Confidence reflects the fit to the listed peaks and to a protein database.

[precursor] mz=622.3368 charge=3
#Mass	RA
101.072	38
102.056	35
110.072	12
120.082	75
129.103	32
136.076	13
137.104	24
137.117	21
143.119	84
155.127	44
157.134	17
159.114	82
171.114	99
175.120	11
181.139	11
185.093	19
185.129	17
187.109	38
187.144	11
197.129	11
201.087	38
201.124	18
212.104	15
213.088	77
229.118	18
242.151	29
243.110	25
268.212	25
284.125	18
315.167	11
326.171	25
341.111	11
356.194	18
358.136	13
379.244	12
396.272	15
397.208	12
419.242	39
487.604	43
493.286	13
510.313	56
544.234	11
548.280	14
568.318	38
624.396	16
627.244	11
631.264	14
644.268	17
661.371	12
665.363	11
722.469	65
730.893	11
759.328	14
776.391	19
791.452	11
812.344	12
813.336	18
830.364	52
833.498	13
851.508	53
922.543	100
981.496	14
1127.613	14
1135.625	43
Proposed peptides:
#1 SVQNDSQAIAEVLNQLK[+8.0142]: 0.99
Mods: a heavy SILAC label on K17 | Mass error: +5.6 ppm | Share of listed intensity explained: 43% | Backbone bonds with an ion: 13 of 16 | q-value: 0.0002 | Protein: Desmoplakin (DSP, P15924) | Neutral mass: 1863.989 Da
Fragment ions:
mz,ion
155.127,y1+
268.212,y2+
396.272,y3+
510.313,y4+
722.469,y6+
851.508,y7+
922.543,y8+
661.371,y12++
187.109,b2+
315.167,b3+
544.234,b5+
631.264,b6+
759.328,b7+
830.364,b8+
137.117,y1-H2O+
379.244,y3-NH3+
493.286,y4-NH3+
833.498,y7-H2O+
812.344,b8-H2O+
813.336,b8-NH3+
159.114,a2+
356.194,LNQ internal
358.136,QND internal
101.072,Imm-Q
102.056,Imm-E

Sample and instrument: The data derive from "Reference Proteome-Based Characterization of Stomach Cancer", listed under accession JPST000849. The analysed material came from Homo sapiens. Experimental condition: strain: SNU-16; material: cells; health: stomach cancer; fraction: fraction 6. The proteins underwent trypsin digestion. Peptides were fragmented with HCD and the spectra were recorded on Q Exactive.